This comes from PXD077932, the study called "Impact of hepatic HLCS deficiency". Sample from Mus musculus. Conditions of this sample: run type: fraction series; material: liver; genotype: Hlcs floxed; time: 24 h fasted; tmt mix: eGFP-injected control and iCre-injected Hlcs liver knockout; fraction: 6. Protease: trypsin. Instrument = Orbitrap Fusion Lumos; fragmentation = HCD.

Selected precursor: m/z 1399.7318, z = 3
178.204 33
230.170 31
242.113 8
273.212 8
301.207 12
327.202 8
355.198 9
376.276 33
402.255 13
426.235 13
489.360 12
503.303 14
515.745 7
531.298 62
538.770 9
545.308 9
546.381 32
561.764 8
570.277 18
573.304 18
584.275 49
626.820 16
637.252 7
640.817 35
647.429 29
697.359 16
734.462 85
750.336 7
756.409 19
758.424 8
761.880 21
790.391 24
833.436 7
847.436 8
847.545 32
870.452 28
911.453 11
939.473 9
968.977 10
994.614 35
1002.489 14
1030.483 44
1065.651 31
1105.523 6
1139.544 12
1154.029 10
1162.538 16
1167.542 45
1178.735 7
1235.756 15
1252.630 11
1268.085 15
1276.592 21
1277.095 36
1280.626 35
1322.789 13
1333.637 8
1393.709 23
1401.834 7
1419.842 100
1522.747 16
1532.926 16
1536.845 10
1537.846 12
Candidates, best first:
1) [TMT6plex]-ATEPQNC[Carbamidomethyl]HLIEGLENGSEDIDILPSGLAFISTGLK[TMT6plex] [99%]
PTMs: a TMT 6/10/11-plex tag on the N-terminus, carbamidomethylation on C7 and a TMT 6/10/11-plex tag on K35 | Calculated monoisotopic mass: 4196.1717 Da | Mass error: +0.4 ppm | Intensity explained: 86% | Backbone bonds with an ion: 27 of 34 | Species: Mus musculus | Precursor neutral mass: 4196.174 Da
Ion assignments:
376.276	y_1
489.360	y_2
546.381	y_3
647.429	y_4
734.462	y_5
847.545	y_6
994.614	y_7
1065.651	y_8
1178.735	y_9
1235.756	y_10
1322.789	y_11
1419.842	y_12
1532.926	y_13
301.207	b_1
402.255	b_2
531.298	b_3
756.409	b_5
870.452	b_6
1030.483	b_7
1167.542	b_8
584.275	b_8²⁺
1280.626	b_9
640.817	b_9²⁺
1393.709	b_10
697.359	b_10²⁺
1522.747	b_11
761.880	b_11²⁺
790.391	b_12²⁺
911.453	b_14²⁺
1162.538	b_19²⁺
1276.592	b_21²⁺
1401.834	y_12-H2O
1154.029	b_19-NH3²⁺
1268.085	b_21-NH3²⁺
273.212	a_1
503.303	a_3
1002.489	a_7
1139.544	a_8
1252.630	a_9
242.113	internal-PSG
355.198	internal-LPSG
426.235	internal-PSGLA
573.304	internal-PSGLAF
637.252	internal-PQNC[Carbamidomethyl]H
750.336	internal-PQNC[Carbamidomethyl]HL
230.170	cleaved tag
1277.095	b_21²⁺ 13C